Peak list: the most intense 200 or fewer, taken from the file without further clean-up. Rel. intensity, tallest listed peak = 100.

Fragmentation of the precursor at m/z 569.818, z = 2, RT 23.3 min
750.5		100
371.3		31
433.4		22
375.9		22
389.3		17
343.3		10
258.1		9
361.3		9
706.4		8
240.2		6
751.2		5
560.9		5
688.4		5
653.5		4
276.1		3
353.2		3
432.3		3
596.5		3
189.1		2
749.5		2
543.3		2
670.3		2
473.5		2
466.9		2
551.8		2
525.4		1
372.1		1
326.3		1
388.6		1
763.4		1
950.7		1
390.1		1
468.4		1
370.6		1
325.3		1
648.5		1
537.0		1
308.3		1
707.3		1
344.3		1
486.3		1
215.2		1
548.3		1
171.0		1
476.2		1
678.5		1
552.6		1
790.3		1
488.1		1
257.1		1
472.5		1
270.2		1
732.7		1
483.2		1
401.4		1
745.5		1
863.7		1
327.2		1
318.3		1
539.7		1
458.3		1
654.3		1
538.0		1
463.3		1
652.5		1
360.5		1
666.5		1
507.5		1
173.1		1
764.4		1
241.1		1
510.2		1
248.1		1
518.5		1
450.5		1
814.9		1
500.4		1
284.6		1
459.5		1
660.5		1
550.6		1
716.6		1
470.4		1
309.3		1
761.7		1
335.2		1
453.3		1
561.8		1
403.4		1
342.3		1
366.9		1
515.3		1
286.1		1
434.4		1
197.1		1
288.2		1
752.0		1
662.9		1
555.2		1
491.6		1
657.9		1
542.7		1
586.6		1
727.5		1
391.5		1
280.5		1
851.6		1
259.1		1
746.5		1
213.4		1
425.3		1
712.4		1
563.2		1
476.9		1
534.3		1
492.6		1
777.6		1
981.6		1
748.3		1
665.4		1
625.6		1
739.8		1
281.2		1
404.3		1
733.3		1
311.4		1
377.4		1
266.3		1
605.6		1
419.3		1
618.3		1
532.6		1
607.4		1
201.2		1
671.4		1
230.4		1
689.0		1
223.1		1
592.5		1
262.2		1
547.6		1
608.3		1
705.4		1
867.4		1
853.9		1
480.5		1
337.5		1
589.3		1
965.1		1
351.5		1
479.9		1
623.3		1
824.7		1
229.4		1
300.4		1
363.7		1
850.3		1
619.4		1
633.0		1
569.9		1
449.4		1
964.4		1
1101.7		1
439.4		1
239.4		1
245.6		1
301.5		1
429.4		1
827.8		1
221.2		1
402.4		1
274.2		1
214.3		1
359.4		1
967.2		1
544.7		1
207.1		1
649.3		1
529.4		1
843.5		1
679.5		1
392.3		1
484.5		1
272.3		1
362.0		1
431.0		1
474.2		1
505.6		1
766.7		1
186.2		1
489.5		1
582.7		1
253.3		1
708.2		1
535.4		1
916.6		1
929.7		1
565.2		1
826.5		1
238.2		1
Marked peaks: {"433.4": "y2", "596.5": "y3", "653.5": "y4", "750.5": "y5", "375.9": "y5^2+", "432.3": "y6^2+", "189.1": "b2", "276.1": "b3", "389.3": "b4", "706.4": "b7", "258.1": "b3-18", "371.3": "b4-18", "688.4": "b7-18", "361.3": "a4", "560.9": "prec-18^2+", "372.1": "b4-18 iso1", "390.1": "b4 iso1", "434.4": "y2 iso1", "654.3": "y4 iso1", "707.3": "b7 iso1"}
Best match: TSSLPGYGK[+229.1629] (0.99)
PTMs: a TMT 6/10/11-plex tag on K9; Chemical formula: C48[13C]4H84N11[15N]O16; Calculated mass: 1137.6233 Da; Intensity explained: 74%; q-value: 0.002; Protein: Actin-binding LIM protein 1 (Ablim1, Q8K4G5); Taxon: Mus musculus; Order not fixed by the main ion series: T1-S2, G8-K9

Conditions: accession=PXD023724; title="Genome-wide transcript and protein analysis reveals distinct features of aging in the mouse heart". Sample: Mus musculus. Experimental condition: strain: Diversity Outbred; material: heart; mixed in run: 10 mice of ages 6, 12 and 18 months, both sexes. Cleaved with trypsin. The mass spectrometer used was Orbitrap Fusion, with CID as the fragmentation method. Expect fragment mass errors of up to 0.5 m/z.